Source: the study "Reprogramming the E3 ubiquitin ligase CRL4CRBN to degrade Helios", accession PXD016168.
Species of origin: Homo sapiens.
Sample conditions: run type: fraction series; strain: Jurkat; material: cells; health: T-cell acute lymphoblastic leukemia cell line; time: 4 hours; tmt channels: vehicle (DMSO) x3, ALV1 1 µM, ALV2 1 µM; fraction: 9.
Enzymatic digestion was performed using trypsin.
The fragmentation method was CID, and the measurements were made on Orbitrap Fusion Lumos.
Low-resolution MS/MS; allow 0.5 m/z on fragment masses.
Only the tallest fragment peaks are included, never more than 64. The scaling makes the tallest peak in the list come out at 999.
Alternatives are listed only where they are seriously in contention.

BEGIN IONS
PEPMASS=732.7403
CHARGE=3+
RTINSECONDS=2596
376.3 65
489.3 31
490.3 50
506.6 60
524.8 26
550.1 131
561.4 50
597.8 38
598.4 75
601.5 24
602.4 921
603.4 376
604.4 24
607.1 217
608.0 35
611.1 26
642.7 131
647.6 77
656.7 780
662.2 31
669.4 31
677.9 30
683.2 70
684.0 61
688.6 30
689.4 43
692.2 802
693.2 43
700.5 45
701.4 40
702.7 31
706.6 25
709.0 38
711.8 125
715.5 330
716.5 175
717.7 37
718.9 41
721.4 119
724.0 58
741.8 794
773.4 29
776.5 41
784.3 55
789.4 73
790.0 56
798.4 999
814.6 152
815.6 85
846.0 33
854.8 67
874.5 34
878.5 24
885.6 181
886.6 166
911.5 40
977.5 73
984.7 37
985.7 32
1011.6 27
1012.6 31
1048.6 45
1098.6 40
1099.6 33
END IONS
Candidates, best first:
1. [TMT6plex]-AETQNTHSNVAVIPEK[TMT6plex]: near certain
Error: +1.8 ppm
Bond coverage: 10 of 15
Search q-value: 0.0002
Protein match: Zinc finger protein 292 (ZNF292, O60281)
Observed mass: 2195.199 Da
Stretches of unproven order: A1-N5, P14-E15
Assignments: 376.3 (y1 +K[TMT6plex]), 602.4 (y3 +PE), 715.5 (y4 +I), 814.6 (y5 +V), 885.6 (y6 +A), 984.7 (y7 +V), 773.4 (b5), 874.5 (b6 +T), 1011.6 (b7 +H), 1098.6 (b8 +S), 607.1 (b9²⁺ +N), 656.7 (b10²⁺ +V), 692.2 (b11²⁺ +A), 741.8 (b12²⁺ +V), 798.4 (b13²⁺ +I), 550.1 (y8²⁺ or b8²⁺), 603.4 (y3 M+1), 716.5 (y4 M+1), 815.6 (y5 M+1), 1099.6 (b8 M+1)